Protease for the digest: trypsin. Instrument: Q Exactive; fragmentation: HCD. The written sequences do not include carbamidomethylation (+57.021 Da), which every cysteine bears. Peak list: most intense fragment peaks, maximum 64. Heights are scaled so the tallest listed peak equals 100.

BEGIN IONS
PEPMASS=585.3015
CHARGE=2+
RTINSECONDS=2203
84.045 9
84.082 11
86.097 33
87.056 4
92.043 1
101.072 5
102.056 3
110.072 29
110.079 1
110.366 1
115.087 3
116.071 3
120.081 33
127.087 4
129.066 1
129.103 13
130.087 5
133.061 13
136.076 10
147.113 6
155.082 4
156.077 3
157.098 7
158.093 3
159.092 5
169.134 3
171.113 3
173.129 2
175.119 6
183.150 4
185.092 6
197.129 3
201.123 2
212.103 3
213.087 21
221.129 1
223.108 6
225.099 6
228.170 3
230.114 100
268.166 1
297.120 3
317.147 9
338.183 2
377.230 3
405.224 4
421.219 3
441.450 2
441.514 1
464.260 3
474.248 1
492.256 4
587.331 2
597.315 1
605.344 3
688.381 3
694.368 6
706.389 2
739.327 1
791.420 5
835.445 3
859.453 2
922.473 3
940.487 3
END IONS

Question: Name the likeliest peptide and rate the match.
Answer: GPIHSLTFSPN (near certain)

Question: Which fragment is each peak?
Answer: {"86.097": "imm L/I", "87.056": "imm N", "110.072": "imm H", "120.081": "imm F", "127.087": "a2", "133.061": "y1", "155.082": "b2", "157.098": "internal SP-28", "173.129": "internal SL-28", "185.092": "internal SP", "201.123": "internal SL", "212.103": "y2-18", "213.087": "y2-17", "225.099": "internal HS", "230.114": "y2", "268.166": "b3", "317.147": "y3", "338.183": "internal IHS", "377.230": "a4", "405.224": "b4", "464.260": "a5", "474.248": "b5-18", "492.256": "b5", "587.331": "b6-18", "605.344": "b6", "688.381": "b7-18", "706.389": "b7", "835.445": "b8-18", "922.473": "b9-18", "940.487": "b9"}

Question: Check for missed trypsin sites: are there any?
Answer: No site was missed.

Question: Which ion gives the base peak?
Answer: m/z 230.114 represents y2, namely the last 2 residues (PN), charge 1+.

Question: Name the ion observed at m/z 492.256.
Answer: The peak at m/z 492.256 is assigned to b5, which represents the first 5 residues (GPIHS), charge 1+.